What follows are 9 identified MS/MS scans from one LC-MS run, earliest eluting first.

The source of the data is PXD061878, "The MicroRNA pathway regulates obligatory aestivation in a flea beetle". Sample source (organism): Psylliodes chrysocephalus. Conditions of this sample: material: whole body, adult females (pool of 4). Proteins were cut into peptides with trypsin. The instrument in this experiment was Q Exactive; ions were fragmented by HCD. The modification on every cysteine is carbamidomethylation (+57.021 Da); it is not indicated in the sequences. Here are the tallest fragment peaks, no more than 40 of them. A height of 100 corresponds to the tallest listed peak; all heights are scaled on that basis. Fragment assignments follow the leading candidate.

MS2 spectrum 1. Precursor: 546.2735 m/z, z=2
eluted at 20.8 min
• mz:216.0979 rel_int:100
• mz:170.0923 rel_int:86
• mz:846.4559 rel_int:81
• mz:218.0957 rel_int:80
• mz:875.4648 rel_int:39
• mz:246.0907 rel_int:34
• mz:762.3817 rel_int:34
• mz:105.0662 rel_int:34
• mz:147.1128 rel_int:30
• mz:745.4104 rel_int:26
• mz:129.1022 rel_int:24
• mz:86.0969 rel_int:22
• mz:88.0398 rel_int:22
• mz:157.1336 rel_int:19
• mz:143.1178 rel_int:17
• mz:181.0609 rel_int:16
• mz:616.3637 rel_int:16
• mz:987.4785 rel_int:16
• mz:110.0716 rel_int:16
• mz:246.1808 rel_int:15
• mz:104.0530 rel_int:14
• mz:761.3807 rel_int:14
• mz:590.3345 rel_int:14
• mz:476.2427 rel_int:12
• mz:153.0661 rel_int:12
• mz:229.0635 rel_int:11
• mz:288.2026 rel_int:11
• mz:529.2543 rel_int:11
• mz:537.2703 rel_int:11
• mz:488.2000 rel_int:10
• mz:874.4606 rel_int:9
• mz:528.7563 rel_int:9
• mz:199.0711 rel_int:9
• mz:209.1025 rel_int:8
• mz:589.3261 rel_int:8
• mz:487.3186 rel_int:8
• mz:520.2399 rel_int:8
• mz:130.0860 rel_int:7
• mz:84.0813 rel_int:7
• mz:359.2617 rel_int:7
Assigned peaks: [(84.0813, "Imm-K-NH3"), (86.0969, "Imm-L/I"), (104.0530, "Imm-M"), (129.1022, "y1-H2O"), (130.0860, "y1-NH3"), (147.1128, "y1"), (218.0957, "a2"), (229.0635, "b2-NH3"), (246.0907, "b2"), (246.1808, "y2"), (359.2617, "y3"), (487.3186, "y4"), (488.2000, "int TEEQ"), (537.2703, "p-H2O^2"), (616.3637, "y5"), (745.4104, "y6"), (846.4559, "y7")]
Plausible peptides:
1. NMTEEQIVK (prob. 99%)

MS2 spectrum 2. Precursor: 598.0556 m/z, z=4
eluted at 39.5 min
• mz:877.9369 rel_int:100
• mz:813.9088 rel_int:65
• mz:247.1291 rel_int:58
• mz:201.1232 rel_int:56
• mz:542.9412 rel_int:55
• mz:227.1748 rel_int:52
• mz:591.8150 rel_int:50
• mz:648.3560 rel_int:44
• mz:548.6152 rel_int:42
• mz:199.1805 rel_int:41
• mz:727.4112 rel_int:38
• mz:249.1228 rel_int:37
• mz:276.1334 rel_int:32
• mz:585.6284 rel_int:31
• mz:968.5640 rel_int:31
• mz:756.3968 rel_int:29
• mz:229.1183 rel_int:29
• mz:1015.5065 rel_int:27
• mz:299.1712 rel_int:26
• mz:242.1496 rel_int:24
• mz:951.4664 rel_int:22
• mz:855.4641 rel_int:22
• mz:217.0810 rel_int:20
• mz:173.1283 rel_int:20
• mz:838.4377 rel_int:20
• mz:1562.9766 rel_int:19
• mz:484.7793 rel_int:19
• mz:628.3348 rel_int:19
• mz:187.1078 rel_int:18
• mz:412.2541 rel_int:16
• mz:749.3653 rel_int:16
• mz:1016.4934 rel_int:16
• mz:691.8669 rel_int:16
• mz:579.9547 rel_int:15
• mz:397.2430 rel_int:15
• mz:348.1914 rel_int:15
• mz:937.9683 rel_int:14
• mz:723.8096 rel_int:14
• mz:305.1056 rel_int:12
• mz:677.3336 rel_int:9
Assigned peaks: [(173.1283, "int IS-CO"), (201.1232, "int IS"), (217.0810, "int SE"), (229.1183, "y2-H2O"), (242.1496, "int QI"), (247.1291, "y2"), (276.1334, "int QF"), (542.9412, "b14^3"), (585.6284, "b15^3"), (591.8150, "b10^2"), (648.3560, "b11^2"), (677.3336, "b17^3"), (691.8669, "b12^2"), (756.3968, "b13^2"), (813.9088, "b14^2"), (877.9369, "b15^2"), (951.4664, "b16^2"), (1015.5065, "b17^2")]
Plausible peptides:
1. RRPSKPETTEISEDQFQIDI (prob. 90%)

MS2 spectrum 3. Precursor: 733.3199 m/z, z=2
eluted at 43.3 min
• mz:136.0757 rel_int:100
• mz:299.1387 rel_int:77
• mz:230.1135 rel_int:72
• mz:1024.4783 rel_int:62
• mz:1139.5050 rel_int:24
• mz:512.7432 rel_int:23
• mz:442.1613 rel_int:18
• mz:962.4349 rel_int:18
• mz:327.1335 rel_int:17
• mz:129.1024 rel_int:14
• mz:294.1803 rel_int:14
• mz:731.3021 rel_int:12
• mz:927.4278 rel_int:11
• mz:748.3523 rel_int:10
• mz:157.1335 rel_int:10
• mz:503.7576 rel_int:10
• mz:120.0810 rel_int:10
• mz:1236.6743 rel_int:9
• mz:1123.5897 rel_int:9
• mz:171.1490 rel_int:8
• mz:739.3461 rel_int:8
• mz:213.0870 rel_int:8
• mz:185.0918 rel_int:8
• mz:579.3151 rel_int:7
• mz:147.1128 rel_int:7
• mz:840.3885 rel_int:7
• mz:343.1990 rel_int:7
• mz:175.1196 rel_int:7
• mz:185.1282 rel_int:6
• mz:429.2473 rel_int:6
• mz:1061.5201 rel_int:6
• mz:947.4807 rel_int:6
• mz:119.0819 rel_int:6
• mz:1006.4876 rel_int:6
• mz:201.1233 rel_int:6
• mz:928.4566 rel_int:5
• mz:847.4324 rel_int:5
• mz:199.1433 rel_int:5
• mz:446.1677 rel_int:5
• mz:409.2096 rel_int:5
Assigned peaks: [(120.0810, "Imm-F"), (129.1024, "y1-H2O"), (136.0757, "Imm-Y"), (147.1128, "y1"), (185.0918, "int PS"), (213.0870, "int DP"), (294.1803, "y2"), (299.1387, "a2"), (327.1335, "b2"), (409.2096, "y3"), (442.1613, "b3"), (446.1677, "int PSTC"), (512.7432, "y9^2"), (579.3151, "y5"), (739.3461, "y6"), (840.3885, "y7"), (927.4278, "y8"), (1024.4783, "y9"), (1139.5050, "y10")]
Plausible peptides:
1. YYDPSTCGLDFK (prob. 99%)

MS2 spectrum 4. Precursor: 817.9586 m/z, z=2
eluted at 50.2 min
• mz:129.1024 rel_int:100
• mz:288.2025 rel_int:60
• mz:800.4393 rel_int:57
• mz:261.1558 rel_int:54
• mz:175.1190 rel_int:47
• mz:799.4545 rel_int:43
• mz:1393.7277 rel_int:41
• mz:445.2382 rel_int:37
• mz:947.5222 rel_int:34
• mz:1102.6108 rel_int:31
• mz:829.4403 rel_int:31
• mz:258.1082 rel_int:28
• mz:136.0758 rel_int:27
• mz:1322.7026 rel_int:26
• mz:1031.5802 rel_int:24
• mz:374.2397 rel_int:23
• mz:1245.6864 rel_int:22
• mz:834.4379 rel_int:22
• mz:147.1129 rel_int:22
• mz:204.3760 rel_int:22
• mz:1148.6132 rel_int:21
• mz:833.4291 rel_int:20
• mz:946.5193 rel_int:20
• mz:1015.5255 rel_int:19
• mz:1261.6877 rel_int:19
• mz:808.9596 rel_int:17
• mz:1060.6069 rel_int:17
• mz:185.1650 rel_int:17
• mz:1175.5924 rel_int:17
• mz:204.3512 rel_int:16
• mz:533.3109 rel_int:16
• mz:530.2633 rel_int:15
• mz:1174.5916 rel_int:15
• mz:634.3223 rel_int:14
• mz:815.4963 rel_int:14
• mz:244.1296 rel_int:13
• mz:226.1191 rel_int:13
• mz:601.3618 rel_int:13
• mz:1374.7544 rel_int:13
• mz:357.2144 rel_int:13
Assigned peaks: [(129.1024, "y1-H2O"), (136.0758, "Imm-Y"), (147.1129, "y1"), (244.1296, "y2-NH3"), (261.1558, "y2"), (357.2144, "y3-NH3"), (374.2397, "y3"), (533.3109, "b5"), (601.3618, "y5"), (808.9596, "p-H2O^2"), (815.4963, "y7"), (1031.5802, "y9"), (1102.6108, "y10"), (1148.6132, "b11"), (1261.6877, "b12"), (1322.7026, "y12"), (1374.7544, "b13"), (1393.7277, "y13")]
Plausible peptides:
1. KLAGYATDLTNLLNK (prob. 99%)

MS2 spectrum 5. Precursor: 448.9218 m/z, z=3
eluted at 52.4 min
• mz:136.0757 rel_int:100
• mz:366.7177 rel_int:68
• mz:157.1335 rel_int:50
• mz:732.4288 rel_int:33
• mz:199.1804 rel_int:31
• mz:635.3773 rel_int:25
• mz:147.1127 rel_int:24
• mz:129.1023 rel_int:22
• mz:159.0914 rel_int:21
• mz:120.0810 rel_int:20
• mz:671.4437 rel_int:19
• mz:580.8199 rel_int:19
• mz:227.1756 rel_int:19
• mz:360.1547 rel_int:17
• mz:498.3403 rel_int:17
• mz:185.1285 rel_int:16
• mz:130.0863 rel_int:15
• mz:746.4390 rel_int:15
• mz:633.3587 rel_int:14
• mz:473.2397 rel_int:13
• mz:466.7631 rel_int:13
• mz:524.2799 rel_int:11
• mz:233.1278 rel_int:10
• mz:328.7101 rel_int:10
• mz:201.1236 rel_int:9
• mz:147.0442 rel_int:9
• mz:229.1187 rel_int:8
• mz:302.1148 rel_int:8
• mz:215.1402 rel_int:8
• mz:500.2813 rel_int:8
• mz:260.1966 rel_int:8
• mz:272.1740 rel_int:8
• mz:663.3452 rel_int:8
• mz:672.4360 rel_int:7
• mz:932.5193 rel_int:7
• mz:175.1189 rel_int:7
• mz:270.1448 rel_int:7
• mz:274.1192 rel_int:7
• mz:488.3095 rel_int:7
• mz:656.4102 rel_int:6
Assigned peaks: [(129.1023, "y1-H2O"), (130.0863, "y1-NH3"), (147.1127, "y1"), (157.1335, "a2"), (159.0914, "Imm-W"), (185.1285, "b2"), (466.7631, "y7^2"), (524.2799, "y8^2"), (580.8199, "y9^2"), (633.3587, "y5"), (746.4390, "y6"), (932.5193, "y7")]
Plausible peptides:
1. ALLDWLEQTKK (prob. 99%)

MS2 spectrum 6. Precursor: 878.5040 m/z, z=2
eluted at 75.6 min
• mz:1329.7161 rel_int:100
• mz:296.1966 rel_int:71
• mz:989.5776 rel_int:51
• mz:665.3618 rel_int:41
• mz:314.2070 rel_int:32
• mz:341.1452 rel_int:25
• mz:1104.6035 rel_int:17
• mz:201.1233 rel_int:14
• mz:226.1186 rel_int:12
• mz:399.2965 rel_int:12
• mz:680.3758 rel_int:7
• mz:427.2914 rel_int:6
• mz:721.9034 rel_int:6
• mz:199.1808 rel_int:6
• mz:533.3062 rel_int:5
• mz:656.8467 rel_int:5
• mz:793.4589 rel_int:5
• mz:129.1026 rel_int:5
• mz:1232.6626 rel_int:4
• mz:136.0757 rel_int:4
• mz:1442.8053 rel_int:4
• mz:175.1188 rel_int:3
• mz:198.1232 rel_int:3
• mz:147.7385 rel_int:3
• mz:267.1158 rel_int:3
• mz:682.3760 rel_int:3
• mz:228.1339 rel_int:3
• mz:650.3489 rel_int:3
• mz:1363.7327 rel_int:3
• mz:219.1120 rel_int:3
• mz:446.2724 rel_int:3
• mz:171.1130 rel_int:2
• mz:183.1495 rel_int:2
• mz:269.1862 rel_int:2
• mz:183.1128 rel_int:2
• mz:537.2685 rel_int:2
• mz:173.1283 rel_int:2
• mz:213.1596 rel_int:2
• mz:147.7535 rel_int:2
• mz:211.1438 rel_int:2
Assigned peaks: [(173.1283, "a2"), (175.1188, "y1"), (183.1128, "b2-H2O"), (183.1495, "int IP-CO"), (198.1232, "int PQ-CO"), (201.1233, "b2"), (211.1438, "int IP"), (213.1596, "int VL"), (226.1186, "int PQ"), (296.1966, "b3-H2O"), (314.2070, "b3"), (341.1452, "int PQD"), (399.2965, "a4"), (427.2914, "b4"), (446.2724, "y4"), (533.3062, "y5"), (537.2685, "int PQDPV"), (650.3489, "int PQDPVL"), (656.8467, "y12-NH3^2"), (665.3618, "y12^2"), (680.3758, "y6"), (721.9034, "y13^2"), (793.4589, "y7"), (989.5776, "y9"), (1104.6035, "y10"), (1232.6626, "y11"), (1329.7161, "y12"), (1442.8053, "y13")]
Plausible peptides:
1. ISIIPQDPVLFSGTLR (prob. 99%)

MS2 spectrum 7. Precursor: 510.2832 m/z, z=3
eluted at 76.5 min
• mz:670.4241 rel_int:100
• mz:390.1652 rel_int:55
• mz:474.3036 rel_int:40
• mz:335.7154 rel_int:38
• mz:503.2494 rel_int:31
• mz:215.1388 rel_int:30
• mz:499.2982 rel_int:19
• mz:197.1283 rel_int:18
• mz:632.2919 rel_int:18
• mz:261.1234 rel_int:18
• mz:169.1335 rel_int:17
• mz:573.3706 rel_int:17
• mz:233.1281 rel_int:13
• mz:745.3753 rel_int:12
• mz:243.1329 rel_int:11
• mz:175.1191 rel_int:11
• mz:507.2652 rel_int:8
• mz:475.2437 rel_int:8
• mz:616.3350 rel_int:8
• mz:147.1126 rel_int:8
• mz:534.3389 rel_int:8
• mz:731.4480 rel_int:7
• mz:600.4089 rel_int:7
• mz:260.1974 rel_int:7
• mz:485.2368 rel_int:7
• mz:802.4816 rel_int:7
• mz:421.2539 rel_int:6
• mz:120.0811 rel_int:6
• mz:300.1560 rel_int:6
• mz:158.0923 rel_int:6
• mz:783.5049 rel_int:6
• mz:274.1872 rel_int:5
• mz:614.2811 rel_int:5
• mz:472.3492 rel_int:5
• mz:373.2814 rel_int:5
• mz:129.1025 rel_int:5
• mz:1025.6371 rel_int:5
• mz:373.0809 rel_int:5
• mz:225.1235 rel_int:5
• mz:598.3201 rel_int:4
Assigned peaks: [(129.1025, "y1-H2O"), (147.1126, "y1"), (158.0923, "a2"), (260.1974, "y2"), (373.2814, "y3"), (472.3492, "y4"), (485.2368, "b5"), (598.3201, "b6"), (600.4089, "y5"), (731.4480, "y6"), (802.4816, "y7")]
Plausible peptides:
1. NALEGLEAMQVLLK (prob. 90%)
Another precursor seems to contribute: EIPYEIIPVSLVR [z=3] - y1 175.1191, b2 243.1329, y2 274.1872, y4 474.3036, b4 503.2494, y5 573.3706, b5 632.2919, y6 670.4241, b6 745.3753, y7 783.5049, y9 1025.6371

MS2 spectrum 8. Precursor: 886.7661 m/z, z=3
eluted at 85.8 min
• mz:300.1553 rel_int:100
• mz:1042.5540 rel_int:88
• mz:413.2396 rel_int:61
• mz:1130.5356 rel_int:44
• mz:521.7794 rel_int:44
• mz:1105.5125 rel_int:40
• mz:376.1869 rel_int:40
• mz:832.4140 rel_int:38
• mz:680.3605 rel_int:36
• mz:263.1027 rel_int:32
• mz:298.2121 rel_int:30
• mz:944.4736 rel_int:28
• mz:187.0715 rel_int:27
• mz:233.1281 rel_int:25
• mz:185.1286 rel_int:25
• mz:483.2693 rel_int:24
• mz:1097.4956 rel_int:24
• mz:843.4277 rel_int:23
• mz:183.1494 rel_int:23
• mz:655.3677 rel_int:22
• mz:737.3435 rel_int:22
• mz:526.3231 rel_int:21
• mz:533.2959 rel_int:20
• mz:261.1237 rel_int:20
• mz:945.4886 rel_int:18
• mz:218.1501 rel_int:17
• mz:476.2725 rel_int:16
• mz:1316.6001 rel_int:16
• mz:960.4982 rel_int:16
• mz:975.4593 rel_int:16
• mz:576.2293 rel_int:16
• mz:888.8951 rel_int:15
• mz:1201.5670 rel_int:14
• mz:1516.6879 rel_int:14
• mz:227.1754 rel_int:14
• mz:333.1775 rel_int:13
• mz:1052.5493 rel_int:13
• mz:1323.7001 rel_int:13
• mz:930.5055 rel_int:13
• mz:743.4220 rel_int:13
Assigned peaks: [(185.1286, "int AL"), (187.0715, "b2"), (218.1501, "y2"), (227.1754, "int LL"), (233.1281, "int PY-CO"), (261.1237, "int PY"), (298.2121, "int ALL"), (300.1553, "b3"), (333.1775, "y3"), (413.2396, "b4"), (526.3231, "b5"), (533.2959, "y5"), (576.2293, "int PYAED"), (655.3677, "b6"), (680.3605, "y6"), (843.4277, "y7"), (888.8951, "y16^2"), (944.4736, "y8"), (1130.5356, "y10"), (1201.5670, "y11"), (1316.6001, "y12"), (1516.6879, "y14")]
Plausible peptides:
1. DALLIEINPYAEDAGETYFSLDAK (prob. 99%)

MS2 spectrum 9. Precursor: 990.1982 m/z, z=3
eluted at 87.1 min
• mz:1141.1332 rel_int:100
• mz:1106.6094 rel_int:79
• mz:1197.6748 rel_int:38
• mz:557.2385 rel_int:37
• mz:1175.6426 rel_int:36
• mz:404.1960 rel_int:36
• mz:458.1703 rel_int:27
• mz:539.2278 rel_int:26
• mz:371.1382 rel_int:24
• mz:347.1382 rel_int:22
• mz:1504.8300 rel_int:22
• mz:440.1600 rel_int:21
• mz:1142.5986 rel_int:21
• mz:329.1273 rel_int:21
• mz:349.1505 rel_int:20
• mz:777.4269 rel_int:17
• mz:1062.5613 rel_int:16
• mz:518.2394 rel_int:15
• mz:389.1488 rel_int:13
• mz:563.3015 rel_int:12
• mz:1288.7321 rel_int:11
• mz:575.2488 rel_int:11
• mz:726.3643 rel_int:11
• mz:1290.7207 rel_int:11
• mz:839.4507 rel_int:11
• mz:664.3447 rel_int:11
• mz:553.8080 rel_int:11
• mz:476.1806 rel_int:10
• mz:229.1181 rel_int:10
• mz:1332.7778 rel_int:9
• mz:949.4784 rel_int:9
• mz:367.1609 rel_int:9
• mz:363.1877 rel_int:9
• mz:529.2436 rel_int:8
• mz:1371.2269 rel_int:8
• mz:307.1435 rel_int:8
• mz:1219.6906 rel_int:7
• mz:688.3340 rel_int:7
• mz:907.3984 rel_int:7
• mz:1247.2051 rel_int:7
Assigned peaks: [(229.1181, "b2"), (329.1273, "int VCS-H2O"), (347.1382, "int VCS"), (363.1877, "y3"), (371.1382, "b3-H2O"), (389.1488, "b3"), (458.1703, "b4-H2O"), (476.1806, "b4"), (553.8080, "y10^2"), (557.2385, "b5-H2O"), (563.3015, "y5"), (575.2488, "b5"), (688.3340, "b6"), (726.3643, "y6"), (839.4507, "y7"), (1106.6094, "y10"), (1141.1332, "y22^2"), (1197.6748, "y23^2"), (1219.6906, "y11"), (1247.2051, "y24^2"), (1290.7207, "y25^2"), (1332.7778, "y12"), (1504.8300, "y14")]
Plausible peptides:
1. EVCSVLPGALSTHIGDLIPGILYSLSEK (prob. 90%)